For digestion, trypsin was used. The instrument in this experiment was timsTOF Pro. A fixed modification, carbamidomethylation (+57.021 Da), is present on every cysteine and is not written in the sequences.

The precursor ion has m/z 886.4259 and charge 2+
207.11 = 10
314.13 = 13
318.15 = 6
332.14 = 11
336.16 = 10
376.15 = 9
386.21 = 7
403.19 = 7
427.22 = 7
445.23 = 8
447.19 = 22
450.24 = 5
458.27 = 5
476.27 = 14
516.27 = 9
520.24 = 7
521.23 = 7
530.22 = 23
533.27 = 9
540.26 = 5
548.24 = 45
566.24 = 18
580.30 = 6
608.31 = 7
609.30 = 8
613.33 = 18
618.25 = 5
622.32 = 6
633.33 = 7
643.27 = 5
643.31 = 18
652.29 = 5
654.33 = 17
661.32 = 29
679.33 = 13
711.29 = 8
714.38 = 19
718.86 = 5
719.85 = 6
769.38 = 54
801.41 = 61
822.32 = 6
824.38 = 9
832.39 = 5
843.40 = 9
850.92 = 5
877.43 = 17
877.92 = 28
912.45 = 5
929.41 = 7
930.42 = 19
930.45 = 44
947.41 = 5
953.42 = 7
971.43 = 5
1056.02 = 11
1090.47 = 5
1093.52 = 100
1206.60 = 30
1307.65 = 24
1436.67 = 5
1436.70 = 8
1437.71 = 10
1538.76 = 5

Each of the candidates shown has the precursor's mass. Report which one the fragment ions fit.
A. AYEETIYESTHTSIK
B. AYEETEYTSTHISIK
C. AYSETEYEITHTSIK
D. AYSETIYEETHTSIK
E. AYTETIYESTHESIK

Candidate E: AYTETIYESTHESIK. The number of matched b and y ions is 3 for A, 2 for B, 2 for C, 2 for D and 17 for E.

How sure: 99%
Peak assignments:
a2: 207.11
int TET-H2O: 314.13
b3-H2O: 318.15
int TET: 332.14
b3: 336.16
int TETI: 445.23
b4-H2O: 447.19
y4: 476.27
b5-H2O: 548.24
b5: 566.24
y5: 613.33
y11++: 654.33
b6-H2O: 661.32
b6: 679.33
y6: 714.38
y12++: 718.86
y13++: 769.38
y7: 801.41
b7-H2O: 824.38
y14++: 850.92
precursor-H2O++: 877.43
precursor-NH3++: 877.92
y8-H2O: 912.45
y8: 930.45
b8-H2O: 953.42
b8: 971.43
y9: 1093.52
y10: 1206.60
y11: 1307.65
y12: 1436.70
y12 M+1: 1437.71